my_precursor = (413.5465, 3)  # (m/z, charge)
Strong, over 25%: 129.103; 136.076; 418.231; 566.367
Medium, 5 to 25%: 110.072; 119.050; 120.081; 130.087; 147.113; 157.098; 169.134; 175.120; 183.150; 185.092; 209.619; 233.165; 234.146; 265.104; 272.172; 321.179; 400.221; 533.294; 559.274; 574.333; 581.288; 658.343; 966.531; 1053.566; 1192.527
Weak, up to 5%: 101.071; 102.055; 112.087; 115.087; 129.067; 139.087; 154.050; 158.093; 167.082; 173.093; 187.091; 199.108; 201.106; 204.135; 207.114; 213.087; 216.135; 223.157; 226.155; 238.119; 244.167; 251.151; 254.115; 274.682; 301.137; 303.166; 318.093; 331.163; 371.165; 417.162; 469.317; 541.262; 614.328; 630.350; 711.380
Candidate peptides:
* KLDSDVYPSSK (prob. 0.99)
Modified residues: none | Explained intensity: 53% | Cleavages seen: 6 of 10 | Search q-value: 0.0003 | Protein match: Glutamine and serine-rich protein 1 (QSER1, Q2KHR3) | Protein positions: 549-559 | Taxon: Homo sapiens | Precursor neutral mass: 1237.618 Da
Peak annotations:
m/z 147.113: y1
m/z 234.146: y2
m/z 321.179: y3
m/z 418.231: y4
m/z 209.619: y4^2+
m/z 559.274: b5
m/z 658.343: b6
m/z 129.103: y1-H2O
m/z 130.087: y1-NH3
m/z 216.135: y2-H2O
m/z 303.166: y3-H2O
m/z 400.221: y4-H2O
m/z 201.106: y4-NH3^2+
m/z 541.262: b5-H2O
m/z 630.350: a6
m/z 157.098: PS-CO internal
m/z 167.082: PS-H2O internal
m/z 185.092: PS internal
m/z 318.093: DSD internal
m/z 417.162: DSDV internal
m/z 136.076: imm Y

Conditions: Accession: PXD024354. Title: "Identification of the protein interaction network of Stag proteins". Species sampled: Homo sapiens. Recorded for this sample: strain: HCT116 RAD21-mAID-mClover OsTIR1; material: chromatin-bound protein immunoprecipitate. Digestion of the proteins employed trypsin. The instrument was Q Exactive. These are deconvoluted peaks, so an ion of higher charge, the precursor included, can appear at its 1+ m/z.